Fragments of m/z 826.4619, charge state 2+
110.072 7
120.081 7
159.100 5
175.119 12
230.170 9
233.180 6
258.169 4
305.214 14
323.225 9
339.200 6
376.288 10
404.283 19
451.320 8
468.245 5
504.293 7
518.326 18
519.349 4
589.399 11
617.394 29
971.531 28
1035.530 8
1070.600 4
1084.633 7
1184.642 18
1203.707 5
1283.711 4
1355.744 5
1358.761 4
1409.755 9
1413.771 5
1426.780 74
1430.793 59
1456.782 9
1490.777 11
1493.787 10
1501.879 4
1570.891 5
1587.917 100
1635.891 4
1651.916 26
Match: [TMTpro]-VNVPLQEFM[Oxidation]VR
Confidence: very strong, 99%
PTMs: a TMTpro tag on the N-terminus and oxidation on M9
Error: +0.3 ppm
Share of listed intensity explained: 39%
Bond coverage: 5 of 10
Protein's organism: Python bivittatus
Peak assignments:
120.081,immonium F
175.119,y1
305.214,tag ion
339.200,internal PLQ
376.288,a1
404.283,b1
468.245,internal PLQE
504.293,y4-CH4SO
518.326,b2
589.399,a3
617.394,b3
971.531,y8-CH4SO
1035.530,y8
1070.600,y9-CH4SO
1084.633,b7
1184.642,y10-CH4SO
1651.916,prec

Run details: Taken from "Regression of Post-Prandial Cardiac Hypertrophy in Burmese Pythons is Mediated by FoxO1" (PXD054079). Material from Python bivittatus was analysed. The study asks how post-prandial cardiac hypertrophy in Burmese pythons regresses during fasting after a meal. Python ventricular tissue from several feeding timepoints (2 pythons per timepoint, 2 preparations per ventricle) was profiled by TMT-based proteomics alongside transcriptomics, and FoxO1 function was tested in cultured cardiomyocytes treated with post-fed python plasma. Sample details: material: heart ventricle tissue; mixed: pooled feeding timepoints (TMT multiplex). Digestion: trypsin. Which instrument? Q Exactive HF-X. Peaks come from MaxQuant's processed lists, in which most multiply charged fragments are given as 1+.